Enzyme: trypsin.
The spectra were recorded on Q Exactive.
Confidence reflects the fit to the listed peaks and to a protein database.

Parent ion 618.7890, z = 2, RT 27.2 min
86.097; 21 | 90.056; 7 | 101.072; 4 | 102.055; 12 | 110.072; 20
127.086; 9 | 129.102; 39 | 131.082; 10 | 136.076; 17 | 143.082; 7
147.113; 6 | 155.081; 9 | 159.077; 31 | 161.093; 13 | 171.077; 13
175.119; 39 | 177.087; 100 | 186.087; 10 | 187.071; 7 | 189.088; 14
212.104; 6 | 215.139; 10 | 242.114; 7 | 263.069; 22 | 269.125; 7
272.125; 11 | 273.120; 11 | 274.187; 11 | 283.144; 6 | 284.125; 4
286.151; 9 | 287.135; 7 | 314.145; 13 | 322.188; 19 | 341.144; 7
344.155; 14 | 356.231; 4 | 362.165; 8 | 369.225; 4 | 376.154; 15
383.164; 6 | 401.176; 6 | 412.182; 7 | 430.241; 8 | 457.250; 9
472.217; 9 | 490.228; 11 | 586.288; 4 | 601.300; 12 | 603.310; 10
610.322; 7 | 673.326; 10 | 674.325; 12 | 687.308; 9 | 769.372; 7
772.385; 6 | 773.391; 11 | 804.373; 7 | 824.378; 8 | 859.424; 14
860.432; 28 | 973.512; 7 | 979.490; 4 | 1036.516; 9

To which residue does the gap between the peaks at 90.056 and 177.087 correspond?
gap=87.031; residue=serine (S); residue mass=87.032

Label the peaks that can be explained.
| m/z | ion |
|---|---|
| 90.056 | y(1) |
| 177.087 | y(2) |
| 362.165 | y(5) |
| 490.228 | y(7) |
| 603.310 | y(8) |
| 189.088 | b(2) |
| 804.373 | b(9) |
| 159.077 | y(2)-H2O |
| 287.135 | y(4)-H2O |
| 344.155 | y(5)-H2O |
| 472.217 | y(7)-H2O |
| 171.077 | b(2)-H2O |
| 272.125 | b(3)-H2O |
| 161.093 | a(2) |
| 186.087 | internal GAG |
| 273.120 | internal GGAS |
| 86.097 | imm L/I |
| 102.055 | imm E |

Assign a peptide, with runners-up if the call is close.
TSTSAGELGAGGASA
Certainty: secure, 99%
Not ruled out: n/a

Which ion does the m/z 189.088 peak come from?
m/z 189.088 represents b(2), namely the first 2 residues (TS), charge 1+.

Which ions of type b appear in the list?
b2 and b9.

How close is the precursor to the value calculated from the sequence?
The calculated m/z comes out at 618.7888, for an error of +0.4 ppm.

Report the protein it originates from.
2-amino-4-hydroxy-6-hydroxymethyldihydropteridine diphosphokinase (folK, Q0RB57), residues 196 to 210.